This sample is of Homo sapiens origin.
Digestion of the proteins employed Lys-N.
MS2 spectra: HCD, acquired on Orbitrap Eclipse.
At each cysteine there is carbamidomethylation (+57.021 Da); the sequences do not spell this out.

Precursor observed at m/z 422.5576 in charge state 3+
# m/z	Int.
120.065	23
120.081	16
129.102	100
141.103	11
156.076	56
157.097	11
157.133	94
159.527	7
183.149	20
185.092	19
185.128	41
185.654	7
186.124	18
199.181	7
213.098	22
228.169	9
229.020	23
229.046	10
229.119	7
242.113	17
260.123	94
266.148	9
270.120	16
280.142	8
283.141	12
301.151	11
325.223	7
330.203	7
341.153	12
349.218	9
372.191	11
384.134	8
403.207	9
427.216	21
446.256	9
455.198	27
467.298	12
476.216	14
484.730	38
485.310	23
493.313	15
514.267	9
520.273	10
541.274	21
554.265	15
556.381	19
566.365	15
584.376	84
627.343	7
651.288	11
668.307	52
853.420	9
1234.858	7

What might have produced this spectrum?
#1 ALLDGKNVNAGGH: 99%

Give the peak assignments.
a_2	157.13
y_1	156.08
y_7	668.31
b_2	185.13
y_10(2+)	484.73
y_5	455.20
y_2	213.10
y_11(2+)	541.27
y_9(2+)	427.22
y_3	270.12
y_6	554.27
y_10-NH3(2+)	476.22
y_4	341.15
int DGK	301.15
y_7-NH3	651.29
y_9	853.42

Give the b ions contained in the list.
b2.

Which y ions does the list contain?
y1, y2, y3, y4, y5, y6, y7, y9, y10 and y11.

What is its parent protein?
Non-selective voltage-gated ion channel VDAC1 (VDAC1, P21796), residues 261 to 273.